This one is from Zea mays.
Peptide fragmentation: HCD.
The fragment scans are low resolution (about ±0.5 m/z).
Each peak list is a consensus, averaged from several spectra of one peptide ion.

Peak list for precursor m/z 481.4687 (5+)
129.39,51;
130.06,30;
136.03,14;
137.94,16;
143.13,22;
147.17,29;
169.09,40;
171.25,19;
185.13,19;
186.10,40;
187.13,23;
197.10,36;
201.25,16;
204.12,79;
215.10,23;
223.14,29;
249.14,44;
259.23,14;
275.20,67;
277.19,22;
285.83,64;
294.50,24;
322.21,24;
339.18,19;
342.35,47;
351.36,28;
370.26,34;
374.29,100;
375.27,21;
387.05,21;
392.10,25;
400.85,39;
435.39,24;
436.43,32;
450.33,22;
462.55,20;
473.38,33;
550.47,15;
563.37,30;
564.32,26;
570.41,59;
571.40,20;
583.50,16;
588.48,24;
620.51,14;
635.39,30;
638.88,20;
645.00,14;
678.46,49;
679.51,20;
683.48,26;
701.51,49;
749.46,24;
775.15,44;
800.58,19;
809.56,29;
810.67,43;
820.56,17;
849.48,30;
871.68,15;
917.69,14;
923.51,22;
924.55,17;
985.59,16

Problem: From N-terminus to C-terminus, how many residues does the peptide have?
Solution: Peptide length = 23 residues.

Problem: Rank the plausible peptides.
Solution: HIHLSLVANPSHLEAVDPVVAGK, probability 99%

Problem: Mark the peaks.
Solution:
  147.17 y1
  204.12 y2
  223.14 a2
  275.20 y3
  351.36 b6^2
  370.26 b3-H2O
  374.29 y4
  375.27 y4 M+1
  400.85 b7^2
  436.43 b8^2 or b12^3
  473.38 y5
  570.41 y6
  571.40 y6 M+1
  588.48 b5
  635.39 y19^3
  683.48 b6-H2O
  775.15 b14^2
  800.58 b7
  810.67 b15^2
  871.68 b8
  917.69 b17^2
  985.59 b9